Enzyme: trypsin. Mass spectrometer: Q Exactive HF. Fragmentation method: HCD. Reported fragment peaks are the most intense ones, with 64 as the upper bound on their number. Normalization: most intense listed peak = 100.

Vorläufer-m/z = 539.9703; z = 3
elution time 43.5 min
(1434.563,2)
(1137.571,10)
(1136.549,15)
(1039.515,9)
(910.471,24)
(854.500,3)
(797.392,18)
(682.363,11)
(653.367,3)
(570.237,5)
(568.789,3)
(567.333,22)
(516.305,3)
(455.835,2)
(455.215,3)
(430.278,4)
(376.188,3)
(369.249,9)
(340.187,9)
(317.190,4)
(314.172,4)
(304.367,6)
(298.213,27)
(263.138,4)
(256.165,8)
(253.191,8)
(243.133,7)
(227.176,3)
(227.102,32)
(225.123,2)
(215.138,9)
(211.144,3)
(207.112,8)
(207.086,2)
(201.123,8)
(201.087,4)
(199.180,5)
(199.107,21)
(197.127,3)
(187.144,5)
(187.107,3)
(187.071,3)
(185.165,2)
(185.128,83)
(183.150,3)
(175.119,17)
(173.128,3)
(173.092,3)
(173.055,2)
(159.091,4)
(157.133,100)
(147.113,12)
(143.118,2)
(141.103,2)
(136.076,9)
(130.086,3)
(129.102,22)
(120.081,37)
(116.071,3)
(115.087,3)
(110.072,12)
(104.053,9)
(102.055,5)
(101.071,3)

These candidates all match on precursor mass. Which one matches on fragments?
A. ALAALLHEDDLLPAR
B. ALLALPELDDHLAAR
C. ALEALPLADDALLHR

Pick B, ALLALPELDDHLAAR.

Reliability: near certain
Ion assignments: 157.13 (a2), 185.13 (b2), 227.10 (internal PE), 298.21 (b3), 910.47 (y8), 567.33 (y5), 199.11 (internal PE-CO), 797.39 (y7), 175.12 (y1), 110.07 (Imm-H), 682.36 (y6), 1039.52 (y9), 340.19 (internal LPE), 369.25 (b4), 215.14 (internal EL-CO), 256.17 (internal LAA), 243.13 (internal EL), 102.06 (Imm-E), 199.18 (internal LL-CO), 570.24 (internal PELDD), 430.28 (y4), 317.19 (y3), 183.15 (internal LP-CO), 455.22 (internal PELD), 568.79 (y10²⁺), 227.18 (internal LL), 211.14 (internal LP), 225.12 (internal EL-H2O)